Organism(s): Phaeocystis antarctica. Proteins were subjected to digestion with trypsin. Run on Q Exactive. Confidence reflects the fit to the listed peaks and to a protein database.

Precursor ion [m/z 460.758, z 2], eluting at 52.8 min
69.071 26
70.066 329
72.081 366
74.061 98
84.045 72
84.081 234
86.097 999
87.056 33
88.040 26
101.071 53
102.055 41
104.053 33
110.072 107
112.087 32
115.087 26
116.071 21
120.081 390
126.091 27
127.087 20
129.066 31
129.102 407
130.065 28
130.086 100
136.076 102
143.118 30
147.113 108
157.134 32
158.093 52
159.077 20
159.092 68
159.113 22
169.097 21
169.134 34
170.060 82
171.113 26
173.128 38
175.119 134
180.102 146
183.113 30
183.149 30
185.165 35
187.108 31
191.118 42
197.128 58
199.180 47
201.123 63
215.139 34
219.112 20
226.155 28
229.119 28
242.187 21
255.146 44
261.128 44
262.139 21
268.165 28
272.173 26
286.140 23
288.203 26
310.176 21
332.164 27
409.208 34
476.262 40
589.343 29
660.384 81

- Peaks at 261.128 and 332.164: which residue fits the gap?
  The gap comes to 71.036. The residue that fits is alanine (A), residue mass 71.037.

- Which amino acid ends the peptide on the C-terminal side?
  R = arginine.

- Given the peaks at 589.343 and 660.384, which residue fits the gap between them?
  Delta = 71.041; match: alanine (A) (residue mass 71.037).

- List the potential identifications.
  LM(+15.99)ALGFPR
Conf.: 90%

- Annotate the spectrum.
  70.066 imm. P, 86.097 imm. L/I, 104.053 imm. M, 112.087 imm. R-NH3, 120.081 imm. F, 143.118 int(LG-CO), 158.093 y1-NH3, 171.113 int(LG), 175.119 y1, 197.128 b2-CH4SO, 255.146 y2-NH3, 261.128 b2, 268.165 b3-CH4SO, 272.173 y2, 332.164 b3, 476.262 y4, 589.343 y5, 660.384 y6

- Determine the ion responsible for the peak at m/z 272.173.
  For m/z 272.173, the assignment is y2: the last 2 residues (PR), charge 1+.

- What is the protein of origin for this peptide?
  UV excision repair protein RAD23 (PANT1444_LOCUS20866, A0A7S0NGK0), residues 98 to 105.

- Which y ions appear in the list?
  y1, y2, y4, y5 and y6.

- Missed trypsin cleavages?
  Missed sites: 0.